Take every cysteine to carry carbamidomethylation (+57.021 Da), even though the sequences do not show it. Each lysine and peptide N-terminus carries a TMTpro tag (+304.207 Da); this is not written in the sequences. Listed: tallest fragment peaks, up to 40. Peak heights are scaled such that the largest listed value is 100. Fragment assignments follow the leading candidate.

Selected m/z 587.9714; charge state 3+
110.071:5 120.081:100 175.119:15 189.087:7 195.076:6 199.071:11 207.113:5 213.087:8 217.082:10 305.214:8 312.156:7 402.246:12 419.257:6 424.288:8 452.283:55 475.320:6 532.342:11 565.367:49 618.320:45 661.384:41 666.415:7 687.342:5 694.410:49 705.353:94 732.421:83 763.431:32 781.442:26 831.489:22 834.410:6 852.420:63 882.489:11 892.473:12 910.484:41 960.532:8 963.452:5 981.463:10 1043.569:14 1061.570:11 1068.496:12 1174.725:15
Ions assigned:
y1 +R: 175.12
y3 +NL: 402.25
y5 +SE: 618.32
y6 +S: 705.35
y7 +F: 852.42
y8 +E: 981.46
y9 +S: 1068.50
b1 +F: 452.28
b2 +L: 565.37
b3 +E: 694.41
b4 +S: 781.44
b5 +E: 910.48
y6-18: 687.34
y7-18: 834.41
y8-18: 963.45
b4-18: 763.43
b5-18: 892.47
a1: 424.29
a3: 666.42
a5: 882.49
int. ES-28: 189.09
int. ES-18: 199.07
int. ES: 217.08
imm F: 120.08
cleaved tag: 305.21
Candidate peptides:
#1 FLESEFSSENLR, very high, 99%
PTMs: only the fixed ones | Chemical formula: C72[13C]7H121N17[15N]2O26

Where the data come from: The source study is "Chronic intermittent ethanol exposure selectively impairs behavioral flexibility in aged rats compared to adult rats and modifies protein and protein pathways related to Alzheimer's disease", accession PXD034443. Taxon: Rattus norvegicus. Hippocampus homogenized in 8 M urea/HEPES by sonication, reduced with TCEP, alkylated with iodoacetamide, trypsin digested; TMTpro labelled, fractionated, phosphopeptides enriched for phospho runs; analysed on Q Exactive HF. Experimental condition: material: hippocampus; time: young adult (8 weeks old at start); tmt mix: ethanol gavage and water gavage rats; fraction: 22. The digesting enzyme was trypsin. The mass spectrometer used for acquisition was Q Exactive HF.